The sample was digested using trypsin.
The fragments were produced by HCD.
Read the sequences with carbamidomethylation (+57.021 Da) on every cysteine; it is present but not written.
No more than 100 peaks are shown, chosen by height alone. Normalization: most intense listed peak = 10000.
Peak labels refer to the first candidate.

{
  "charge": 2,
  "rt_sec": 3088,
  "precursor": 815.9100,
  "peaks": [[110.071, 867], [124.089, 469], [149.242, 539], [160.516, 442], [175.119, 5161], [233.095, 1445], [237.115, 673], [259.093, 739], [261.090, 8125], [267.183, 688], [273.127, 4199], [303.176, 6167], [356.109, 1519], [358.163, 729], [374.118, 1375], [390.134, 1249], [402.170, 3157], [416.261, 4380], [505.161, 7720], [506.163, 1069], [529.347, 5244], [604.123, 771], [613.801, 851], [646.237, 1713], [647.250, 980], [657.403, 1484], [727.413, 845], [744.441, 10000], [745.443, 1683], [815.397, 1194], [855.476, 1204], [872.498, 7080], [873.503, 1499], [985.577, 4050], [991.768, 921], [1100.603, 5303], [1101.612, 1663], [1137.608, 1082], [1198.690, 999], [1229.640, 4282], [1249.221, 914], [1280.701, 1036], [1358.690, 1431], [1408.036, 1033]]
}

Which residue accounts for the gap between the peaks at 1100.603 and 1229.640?
Peak-to-peak difference 129.037; matches glutamate (E), residue mass 129.043.

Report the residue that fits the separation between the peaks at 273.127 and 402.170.
The spacing comes out at 129.043. That corresponds to glutamate (E), residue mass 129.043.

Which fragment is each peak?
y1 = 175.119, y2 = 303.176, y3 = 416.261, y4 = 529.347, y5 = 657.403, y6 = 744.441, y7 = 872.498, y8 = 985.577, y9 = 1100.603, y10 = 1229.640, y11 = 1358.690, b2 = 273.127, b3 = 402.170, b5 = 646.237, y6-NH3 = 727.413, y7-NH3 = 855.476, int. ME-CO = 233.095, int. EE = 259.093, int. ME = 261.090, int. EED-H2O = 356.109, int. EDL = 358.163, int. EED = 374.118, int. MEE = 390.134, int. MEED = 505.161, int. MEED M+1 = 506.163, y6 M+1 = 745.443, y7 M+1 = 873.503, y9 M+1 = 1101.612

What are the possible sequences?
(ac)-VMEEDLQSQLLQR
Probability correct: 99%

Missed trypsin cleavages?
Count: 0.

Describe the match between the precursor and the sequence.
+1.4 ppm, based on a calculated m/z of 815.9089.

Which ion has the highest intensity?
The ion at m/z 744.441 is y6, corresponding to the last 6 residues (SQLLQR), charge 1+.